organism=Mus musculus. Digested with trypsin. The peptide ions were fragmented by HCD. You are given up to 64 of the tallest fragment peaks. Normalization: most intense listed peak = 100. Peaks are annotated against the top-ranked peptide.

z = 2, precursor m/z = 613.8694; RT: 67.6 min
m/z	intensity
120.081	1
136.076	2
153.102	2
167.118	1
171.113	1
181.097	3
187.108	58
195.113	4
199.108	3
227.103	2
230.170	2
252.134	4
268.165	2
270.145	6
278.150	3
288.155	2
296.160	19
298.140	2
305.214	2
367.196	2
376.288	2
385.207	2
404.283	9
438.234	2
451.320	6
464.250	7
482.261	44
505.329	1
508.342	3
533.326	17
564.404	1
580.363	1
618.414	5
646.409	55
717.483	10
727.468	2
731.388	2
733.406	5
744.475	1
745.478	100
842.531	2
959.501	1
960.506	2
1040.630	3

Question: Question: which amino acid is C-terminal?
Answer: A, alanine.

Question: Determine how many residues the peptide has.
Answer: It has 9 residues.

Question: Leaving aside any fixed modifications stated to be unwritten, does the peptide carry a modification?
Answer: Yes, the following: a TMTpro tag on the N-terminus.

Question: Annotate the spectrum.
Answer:
187.11	y2 +PA
288.16	y3 +T
385.21	y4 +P
482.26	y5 +P
404.28	b1 +(+304.21)-V
533.33	b2 +E
646.41	b3 +L
745.48	b4 +V
842.53	b5 +P
1040.63	b7 +PT
270.15	y3-18
367.20	y4-18
464.25	y5-18
727.47	b4-18
376.29	a1
505.33	a2
618.41	a3
717.48	a4
167.12	int PP-28
171.11	int PT-28
181.10	int PT-18
195.11	int PP
199.11	int PT
278.15	int PPT-18
296.16	int PPT
305.21	cleaved tag

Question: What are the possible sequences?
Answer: (+304.21)-VELVPPTPA
How sure: secure

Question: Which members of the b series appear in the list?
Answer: b1, b2, b3, b4, b5 and b7.

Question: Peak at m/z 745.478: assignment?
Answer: That peak, m/z 745.478, is b4: the first 4 residues (VELV), charge 1+.

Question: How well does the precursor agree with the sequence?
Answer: Taking 613.8694 as the calculated m/z, the error equals 0.0 ppm.